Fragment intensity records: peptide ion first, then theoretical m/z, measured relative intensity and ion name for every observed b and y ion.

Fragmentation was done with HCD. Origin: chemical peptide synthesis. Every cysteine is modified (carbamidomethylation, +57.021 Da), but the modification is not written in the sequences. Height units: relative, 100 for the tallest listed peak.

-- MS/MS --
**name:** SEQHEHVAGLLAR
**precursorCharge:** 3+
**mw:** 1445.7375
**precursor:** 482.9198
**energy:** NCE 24
mz	Abund	ion
175.119	5	y1
180.124	1	y3++
217.082	21	b2
236.666	1	y4++
246.156	5	y2
265.176	1	y5++
300.695	1	y6++
345.140	3	b3
350.229	8	y7++
359.240	15	y3
374.654	62	b6++
418.759	7	y8++
424.188	67	b7++
459.707	48	b8++
472.324	8	y4
482.199	4	b4
488.218	16	b9++
529.346	74	y5
544.760	8	b10++
551.809	38	y10++
600.383	100	y6
601.302	3	b11++
611.242	5	b5
615.839	27	y11++
636.820	1	b12++
680.360	4	y12++
699.451	13	y7
748.301	37	b6
836.510	3	y8
847.369	1	b7
918.406	1	b8
965.553	1	y9
975.428	1	b9
1088.512	1	b10

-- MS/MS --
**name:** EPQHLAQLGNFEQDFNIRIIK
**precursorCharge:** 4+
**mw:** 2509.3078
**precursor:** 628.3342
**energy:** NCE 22
mz	Abund	ion
147.113	2	y1
260.197	1	y2
402.704	4	b7++
425.907	1	y10+++
452.292	2	y7++
459.246	4	b8++
474.930	8	y11+++
487.756	3	b9++
492.220	1	b4
509.806	3	y8++
512.944	7	y12+++
529.382	1	y4
531.951	7	y13+++
544.778	2	b10++
569.646	13	y14+++
573.835	15	y9++
605.304	1	b5
612.332	6	y15+++
618.312	1	b11++
636.011	2	y16+++
638.356	31	y10++
676.341	2	b6
711.891	32	y11++
719.392	2	y18+++
751.047	1	b19+++
762.078	1	y19+++
768.912	47	y12++
794.429	1	y20+++
797.423	100	y13++
804.400	4	b7
853.965	37	y14++
903.577	1	y7
917.994	8	y15++

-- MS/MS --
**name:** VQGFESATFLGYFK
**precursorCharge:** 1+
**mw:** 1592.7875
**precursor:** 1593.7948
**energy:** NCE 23
mz	Abund	ion
627.350	51	y5
774.419	55	y6
875.466	58	y7
1033.535	41	y9
1080.536	65	b10
1137.557	44	b11
1300.621	100	b12
1366.668	65	y12
1447.689	68	b13

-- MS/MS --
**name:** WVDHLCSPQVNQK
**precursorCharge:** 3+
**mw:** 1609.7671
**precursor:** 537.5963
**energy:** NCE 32
mz	Abund	ion
147.113	21	y1
244.645	2	y4++
275.171	13	y2
286.155	5	b2
326.166	5	b5++
357.201	71	y6++
389.214	44	y3
400.717	7	y7++
406.181	4	b6++
488.283	59	y4
498.224	8	b8++
538.241	17	b4
562.253	4	b9++
605.803	18	y10++
616.341	27	y5
651.325	23	b5
663.317	31	y11++
712.851	47	y12++
713.394	100	y6
800.426	34	y7
811.356	11	b6
898.388	20	b7
960.457	31	y8
1073.541	13	y9
1123.499	5	b9

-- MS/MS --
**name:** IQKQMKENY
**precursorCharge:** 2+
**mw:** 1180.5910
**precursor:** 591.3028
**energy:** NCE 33
mz	Abund	ion
182.081	12	y1
242.150	54	b2
296.124	10	y2
425.167	5	y3
470.731	23	y7++
498.303	14	b4
500.766	15	b8++
534.761	15	y8++
553.262	24	y4
684.302	32	y5
812.361	25	y6
940.456	100	y7
1068.514	5	y8

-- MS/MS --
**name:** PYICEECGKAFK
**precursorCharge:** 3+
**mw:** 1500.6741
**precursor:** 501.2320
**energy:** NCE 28
mz	Abund	ion
147.113	15	y1
183.113	1	y3++
247.160	1	y4++
261.123	49	b2
275.671	2	y5++
294.181	8	y2
355.686	13	y6++
365.218	10	y3
374.207	13	b3
420.208	5	y7++
484.729	4	y8++
493.313	3	y4
534.238	12	b4
550.335	19	y5
564.744	77	y9++
569.239	1	b9++
604.757	8	b10++
621.286	100	y10++
663.281	13	b5
678.292	4	b11++
702.818	66	y11++
710.365	23	y6
792.323	7	b6
839.408	11	y7
952.354	1	b7
968.451	15	y8
1009.375	1	b8
1128.481	15	y9
1137.470	1	b9
1208.507	1	b10
1241.565	1	y10

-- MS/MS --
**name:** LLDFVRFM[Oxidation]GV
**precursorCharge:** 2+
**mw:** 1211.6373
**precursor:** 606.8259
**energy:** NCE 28
mz	Abund	ion
118.086	1	y1
175.108	3	y2
227.175	24	b2
322.143	2	y3
342.202	16	b3
436.228	1	y7++
446.258	1	b7++
469.212	2	y4
489.271	2	b4
493.742	1	y8++
519.776	1	b8++
548.286	1	b9++
550.284	2	y9++
588.339	1	b5
625.313	14	y5
724.381	16	y6
744.440	4	b6
871.449	22	y7
891.509	3	b7
986.476	100	y8
1038.544	4	b8
1095.566	1	b9
1099.560	13	y9

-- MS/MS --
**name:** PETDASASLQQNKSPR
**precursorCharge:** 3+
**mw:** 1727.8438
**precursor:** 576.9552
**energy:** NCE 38
mz	Abund	ion
175.119	27	y1
227.103	100	b2
272.172	57	y2
328.150	21	b3
359.204	82	y3
429.233	5	y7++
443.177	31	b4
485.775	14	y8++
487.299	38	y4
514.214	15	b5
529.291	24	y9++
564.810	22	y10++
601.246	9	b6
601.342	66	y5
608.326	31	y11++
643.844	30	y12++
672.284	9	b7
701.358	16	y13++
729.400	91	y6
751.882	34	y14++
759.316	10	b8
816.403	15	y15++
857.459	88	y7
970.543	33	y8
1057.575	55	y9
1128.612	32	y10
1215.644	23	y11
1286.681	7	y12
1401.708	5	y13

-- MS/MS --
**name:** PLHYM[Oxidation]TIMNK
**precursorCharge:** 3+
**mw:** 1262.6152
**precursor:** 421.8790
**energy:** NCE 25
mz	Abund	ion
147.113	100	y1
174.605	5	b3++
211.144	5	b2
253.144	3	y4++
256.137	26	b4++
261.156	31	y2
329.655	27	b5++
348.203	65	b3
377.185	4	y6++
380.178	29	b6++
392.196	55	y3
436.720	5	b7++
458.717	15	y7++
505.280	24	y4
511.266	66	b4
527.246	22	y8++
583.788	56	y9++
606.328	34	y5
753.363	17	y6
759.349	19	b6
872.433	11	b7
916.427	19	y7

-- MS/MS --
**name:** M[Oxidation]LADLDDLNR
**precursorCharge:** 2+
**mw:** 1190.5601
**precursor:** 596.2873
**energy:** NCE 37
mz	Abund	ion
175.119	22	y1
261.127	44	b2
289.162	7	y2
332.164	21	b3
402.246	52	y3
447.191	6	b4
517.273	49	y4
632.300	35	y5
745.384	62	y6
860.411	66	y7
931.448	100	y8
1044.532	15	y9

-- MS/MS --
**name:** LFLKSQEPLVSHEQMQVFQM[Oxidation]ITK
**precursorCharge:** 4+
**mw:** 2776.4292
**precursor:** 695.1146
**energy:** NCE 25
mz	Abund	ion
147.113	32	y1
248.160	13	y2
261.160	47	b2
392.207	38	y6++
423.740	25	b7++
472.266	21	b8++
508.280	21	y4
546.295	21	b14+++
589.975	12	b15+++
632.661	17	b16+++
636.339	29	y5
644.662	38	y16+++
783.407	100	y6
811.887	15	y13++
818.938	64	b14++
839.766	72	y21+++
846.472	62	b7
861.421	43	y14++
882.475	57	y7
884.459	75	b15++
888.789	36	y22+++
917.963	19	y15++
948.488	77	b16++
966.490	40	y16++
998.022	33	b17++